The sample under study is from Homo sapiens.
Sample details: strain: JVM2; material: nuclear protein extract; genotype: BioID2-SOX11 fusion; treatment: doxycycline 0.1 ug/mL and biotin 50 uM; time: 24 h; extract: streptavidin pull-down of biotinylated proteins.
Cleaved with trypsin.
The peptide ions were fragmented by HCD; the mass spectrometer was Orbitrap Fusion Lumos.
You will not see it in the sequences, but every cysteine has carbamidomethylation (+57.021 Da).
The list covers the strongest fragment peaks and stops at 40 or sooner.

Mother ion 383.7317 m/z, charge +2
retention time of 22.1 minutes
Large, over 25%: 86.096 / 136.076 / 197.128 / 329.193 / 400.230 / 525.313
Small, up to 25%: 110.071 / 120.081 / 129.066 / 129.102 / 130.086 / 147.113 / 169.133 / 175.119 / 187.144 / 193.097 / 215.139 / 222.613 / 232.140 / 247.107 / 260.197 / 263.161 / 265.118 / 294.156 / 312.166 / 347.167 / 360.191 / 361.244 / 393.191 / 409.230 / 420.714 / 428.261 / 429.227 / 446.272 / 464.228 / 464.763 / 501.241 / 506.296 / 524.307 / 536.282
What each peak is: 175.119 is y1 | 232.140 is y2 | 329.193 is y3 | 428.261 is y4 | 525.313 is y5 | 263.161 is y5 2+ | 129.066 is b2 | 312.166 is y3-NH3 | 169.133 is internal PV-CO | 197.128 is internal PV | 86.096 is immonium L/I
Call: AGIPVPGR
Posterior probability: 0.99
Modifications: none; Chemical formula: C34H59N11O9; Precursor error: -1.1 ppm; Matched intensity: 53%; From protein: ZZ-type zinc finger-containing protein 3 (ZZZ3, Q8IYH5); Organism: Homo sapiens; Residues whose order the peaks leave open: A1-G2